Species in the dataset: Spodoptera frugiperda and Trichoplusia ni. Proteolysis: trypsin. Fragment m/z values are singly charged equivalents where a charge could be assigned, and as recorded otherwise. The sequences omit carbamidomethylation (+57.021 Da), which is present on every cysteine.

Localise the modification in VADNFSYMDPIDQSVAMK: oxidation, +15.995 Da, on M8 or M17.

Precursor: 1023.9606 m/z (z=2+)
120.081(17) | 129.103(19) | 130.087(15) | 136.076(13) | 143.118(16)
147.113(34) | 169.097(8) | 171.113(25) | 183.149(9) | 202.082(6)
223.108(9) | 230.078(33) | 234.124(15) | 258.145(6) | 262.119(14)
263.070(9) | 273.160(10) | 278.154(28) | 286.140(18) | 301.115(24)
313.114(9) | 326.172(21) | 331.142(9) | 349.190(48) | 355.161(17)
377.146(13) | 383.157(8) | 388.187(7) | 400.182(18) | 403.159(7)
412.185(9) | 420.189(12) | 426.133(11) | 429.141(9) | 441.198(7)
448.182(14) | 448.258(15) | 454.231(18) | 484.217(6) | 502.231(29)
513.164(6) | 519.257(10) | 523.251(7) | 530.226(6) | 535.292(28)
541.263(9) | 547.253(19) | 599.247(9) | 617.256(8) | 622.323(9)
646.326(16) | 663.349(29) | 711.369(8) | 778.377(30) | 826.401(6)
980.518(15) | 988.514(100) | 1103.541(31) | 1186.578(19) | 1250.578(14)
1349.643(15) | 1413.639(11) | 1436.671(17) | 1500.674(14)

The ions y3 at 349.190, y9 at 988.514 and y10 at 1103.541 fit M8 and not M17. Modification site M8, peptide VADNFSYM[+15.9949]DPIDQSVAMK.

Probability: 0.99
Matched peaks: [(120.081, "immonium F"), (129.103, "y1-H2O"), (130.087, "y1-NH3"), (136.076, "immonium Y"), (143.118, "a2"), (147.113, "y1"), (171.113, "b2"), (202.082, "DN-CO internal"), (230.078, "DN internal"), (234.124, "NF-CO internal"), (258.145, "a3"), (262.119, "NF internal"), (263.070, "M[+15.9949]D internal"), (278.154, "y2"), (286.140, "b3"), (301.115, "ADN internal"), (326.172, "DPI internal"), (349.190, "y3"), (377.146, "DNF internal"), (383.157, "b4-NH3"), (400.182, "b4"), (426.133, "YM[+15.9949]D internal"), (441.198, "DPID internal"), (448.182, "ADNF internal"), (448.258, "y4"), (454.231, "PIDQ internal"), (513.164, "SYM[+15.9949]D internal"), (519.257, "a5"), (530.226, "b5-NH3"), (535.292, "y5"), (541.263, "PIDQS internal"), (547.253, "b5"), (617.256, "b6-NH3"), (646.326, "y6-NH3"), (663.349, "y6"), (778.377, "y7"), (988.514, "y9"), (1103.541, "y10"), (1186.578, "y11-CH4SO"), (1250.578, "y11"), (1349.643, "y12-CH4SO"), (1413.639, "y12"), (1436.671, "y13-CH4SO"), (1500.674, "y13")]